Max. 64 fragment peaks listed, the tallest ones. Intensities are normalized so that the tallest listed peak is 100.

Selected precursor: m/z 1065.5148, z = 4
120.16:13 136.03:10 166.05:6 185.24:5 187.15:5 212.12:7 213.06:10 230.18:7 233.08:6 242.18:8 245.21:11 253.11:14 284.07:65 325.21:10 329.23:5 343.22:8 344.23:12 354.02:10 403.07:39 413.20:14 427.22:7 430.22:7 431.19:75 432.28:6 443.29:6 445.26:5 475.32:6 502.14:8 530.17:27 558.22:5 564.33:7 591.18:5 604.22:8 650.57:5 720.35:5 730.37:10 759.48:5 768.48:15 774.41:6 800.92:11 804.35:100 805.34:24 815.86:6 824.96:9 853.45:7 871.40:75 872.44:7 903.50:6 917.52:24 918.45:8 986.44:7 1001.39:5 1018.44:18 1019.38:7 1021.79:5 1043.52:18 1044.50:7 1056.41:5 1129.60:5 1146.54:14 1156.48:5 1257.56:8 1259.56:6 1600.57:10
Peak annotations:
ion	m/z
y3 +GPR	329.23
y4 +T	430.22
y7 +PYN	804.35
y7^2+	403.07
y8 +L	917.52
y9 +T	1018.44
y10 +Q	1146.54
y11 +I	1259.56
y27^2+	1600.57
b2 +DH	253.11
b3 +T	354.02
b5 +PL	564.33
b6 +R	720.35
b9^2+ +PLE	530.17
b12^2+ +EEW[+31.9898]	768.48
b13^2+ +I	824.96
b14^2+ +G	853.45
y4-NH3	413.20
y9-NH3	1001.39
y10-NH3	1129.60
imm Y	136.03
y7 isotope	805.34
y8 isotope	918.45
y9 isotope	1019.38
Peptide matches:
1) DHTPLRPLEEEW[+31.9898]IGQLDNM[+15.9949]SVYDNVIQTLPYNTGPR, 0.35

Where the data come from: The sample material stems from Salmonella phage SPN3US. The sample: material: cells; medium: M9CA medium with glucose. The proteins had been digested by trypsin. Instrument of acquisition: Orbitrap Fusion Lumos. The fragment scans are low resolution (about ±0.5 m/z).